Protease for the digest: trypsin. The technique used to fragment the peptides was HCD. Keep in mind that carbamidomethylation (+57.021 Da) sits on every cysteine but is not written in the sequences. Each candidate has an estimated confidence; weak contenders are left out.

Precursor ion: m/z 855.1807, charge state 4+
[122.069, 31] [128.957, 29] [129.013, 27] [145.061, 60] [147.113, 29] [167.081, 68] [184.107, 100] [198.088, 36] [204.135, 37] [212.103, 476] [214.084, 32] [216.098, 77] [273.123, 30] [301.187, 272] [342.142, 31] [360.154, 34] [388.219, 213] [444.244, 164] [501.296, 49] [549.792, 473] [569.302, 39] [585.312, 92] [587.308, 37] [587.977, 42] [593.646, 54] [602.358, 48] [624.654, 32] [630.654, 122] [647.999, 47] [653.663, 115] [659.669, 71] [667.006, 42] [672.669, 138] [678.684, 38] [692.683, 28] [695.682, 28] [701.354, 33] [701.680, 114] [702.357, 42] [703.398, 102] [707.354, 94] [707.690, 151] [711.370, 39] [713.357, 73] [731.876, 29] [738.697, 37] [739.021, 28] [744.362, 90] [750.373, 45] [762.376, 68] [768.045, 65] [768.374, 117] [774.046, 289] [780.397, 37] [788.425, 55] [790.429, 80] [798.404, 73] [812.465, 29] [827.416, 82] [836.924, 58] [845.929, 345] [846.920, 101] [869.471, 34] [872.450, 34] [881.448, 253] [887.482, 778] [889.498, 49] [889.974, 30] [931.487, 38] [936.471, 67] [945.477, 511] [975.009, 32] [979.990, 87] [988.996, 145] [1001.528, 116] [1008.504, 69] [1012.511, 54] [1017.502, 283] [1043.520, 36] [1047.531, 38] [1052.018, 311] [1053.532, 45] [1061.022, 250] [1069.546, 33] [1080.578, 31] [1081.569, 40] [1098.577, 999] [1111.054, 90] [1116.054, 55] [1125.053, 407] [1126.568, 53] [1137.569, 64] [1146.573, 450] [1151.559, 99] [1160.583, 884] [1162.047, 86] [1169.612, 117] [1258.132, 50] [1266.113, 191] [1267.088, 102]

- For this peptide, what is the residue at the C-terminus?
  Lysine, K.

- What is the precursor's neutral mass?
  3416.694 Da, where the mass equals 4 times (m/z − 1.00728).

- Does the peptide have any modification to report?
  Negative.

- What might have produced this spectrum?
  ELEDLVRREHANIDAQSGSQAPNPSTTISPGK (high, 99%)

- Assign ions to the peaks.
  y1+ +K 147.11, y2+ +G 204.14, y3+ +P 301.19, y4+ +S 388.22, y5+ +I 501.30, y6+ +T 602.36, y7+ +T 703.40, y8+ +S 790.43, y9+ +P 887.48, y9++ 444.24, y10+ +N 1001.53, y11+ +P 1098.58, y11++ 549.79, y12+ +A 1169.61, y12++ 585.31, b12++ 731.88, b13++ +I 788.43, b14++ +D 845.93, b15++ +A 881.45, b15+++ 587.98, b16++ +Q 945.48, b16+++ 630.65, b17++ +S 989.00, b17+++ 659.67, b18++ +G 1017.50, b18+++ 678.68, b19++ +S 1061.02, b19+++ 707.69, b20++ +Q 1125.05, b20+++ 750.37, b21++ +A 1160.58, b21+++ 774.05, b23++ +PN 1266.11, y9-H2O+ 869.47, y11-H2O+ 1080.58, y11-NH3+ 1081.57, b14-H2O++ 836.92, b15-H2O++ 872.45, b16-H2O++ 936.47, b17-H2O++ 979.99, b18-H2O++ 1008.50, b19-H2O++ 1052.02, b20-H2O++ 1116.05, b21-H2O++ 1151.56, internal SG 145.06, internal PN-CO 184.11, internal QS-H2O 198.09, internal PN 212.10, internal QS 216.10, internal QSGS 360.15, internal PSTTIS 587.31

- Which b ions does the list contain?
  b12, b13, b14, b15, b16, b17, b18, b19, b20, b21 and b23.

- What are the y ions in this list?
  y1, y2, y3, y4, y5, y6, y7, y8, y9, y10, y11 and y12.